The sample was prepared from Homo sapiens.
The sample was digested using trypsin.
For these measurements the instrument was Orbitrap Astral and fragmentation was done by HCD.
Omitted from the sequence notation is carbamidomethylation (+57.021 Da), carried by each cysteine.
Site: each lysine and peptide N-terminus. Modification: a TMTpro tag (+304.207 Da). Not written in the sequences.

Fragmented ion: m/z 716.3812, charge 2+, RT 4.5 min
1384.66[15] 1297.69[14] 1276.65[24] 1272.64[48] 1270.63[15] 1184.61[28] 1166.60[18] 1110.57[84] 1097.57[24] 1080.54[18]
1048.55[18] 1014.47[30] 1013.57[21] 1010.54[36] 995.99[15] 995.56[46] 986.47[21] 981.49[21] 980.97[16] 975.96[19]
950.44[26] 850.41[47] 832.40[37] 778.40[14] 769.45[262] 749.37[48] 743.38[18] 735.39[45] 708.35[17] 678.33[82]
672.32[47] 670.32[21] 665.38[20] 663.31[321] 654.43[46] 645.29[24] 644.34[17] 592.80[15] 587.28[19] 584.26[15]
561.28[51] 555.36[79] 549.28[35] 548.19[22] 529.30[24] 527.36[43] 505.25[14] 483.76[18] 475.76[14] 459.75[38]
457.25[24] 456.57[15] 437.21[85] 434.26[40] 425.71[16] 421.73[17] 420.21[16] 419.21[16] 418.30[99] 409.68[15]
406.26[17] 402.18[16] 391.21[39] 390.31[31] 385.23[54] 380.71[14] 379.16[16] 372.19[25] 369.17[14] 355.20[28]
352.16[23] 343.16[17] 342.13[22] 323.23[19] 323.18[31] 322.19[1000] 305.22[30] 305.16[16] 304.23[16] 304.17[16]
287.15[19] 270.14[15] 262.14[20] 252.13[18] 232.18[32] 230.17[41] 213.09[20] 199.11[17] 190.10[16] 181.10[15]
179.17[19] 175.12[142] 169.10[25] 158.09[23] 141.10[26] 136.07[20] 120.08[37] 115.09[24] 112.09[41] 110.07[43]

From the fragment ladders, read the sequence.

Converting the precursor at m/z 716.3812 (2+) to neutral mass gives 1430.748 Da.

Take water plus a proton (19.018) as the start and read the y series from the C-terminus:
y1 175.12: +156.10 = R
y2 322.19: +147.07 = F
y3 437.21: +115.02 = a gap consistent with D
y5 663.31: +226.10 = perhaps E + P (order unknown)
y? 1014.47: +351.16 = residues left unassigned
Taking the last y ion from MH+ leaves 417.29 = L/I with the terminal +304.21

b series, N-terminal residue first, counted from a proton (1.007):
b1 418.30: +417.29 = L/I with the terminal +304.21
b2 555.36: +137.06 = H
b3 654.43: +99.07 = V
b4 769.45: +115.02 = D
b6 995.56: +226.11 = perhaps E + P (order unknown)
b7 1110.57: +115.01 = a gap consistent with D
Between the last b ion and the whole peptide (MH+ - H2O): 303.17 = perhaps F + R (order unknown)

Putting the steps together: LHVD(226.11 Da)(115.01 Da)FR. This is not a full sequence. Any L could be I.

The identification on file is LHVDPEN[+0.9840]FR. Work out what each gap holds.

Gap 226.11 -> PE (226.095)
Gap 115.01 -> N[+0.9840] (115.027)
Total: 1430.748 Da calculated, 1430.748 Da from the precursor.

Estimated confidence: almost certain
Annotation: y(2) at 322.19 | y(5) at 663.31 | b(4) at 769.45 | y(1) at 175.12 | b(1) at 418.30 | y(3) at 437.21 | b(7) at 1110.57 | b(2) at 555.36 | b(4)^2 at 385.23 | b(3) at 654.43 | b(6) at 995.56 | a(2) at 527.36 | immonium H at 110.07 | immonium R-NH3 at 112.09 | immonium F at 120.08 | a(1) at 390.31 | y(8) at 1014.47 | tag ion at 305.22 | y(5)-H2O at 645.29 | y(1)-NH3 at 158.09 | internal-HVD at 352.16 | internal-DPE at 342.13 | internal-DP at 213.09 | y(2)-H2O at 304.17 | y(2)-NH3 at 305.16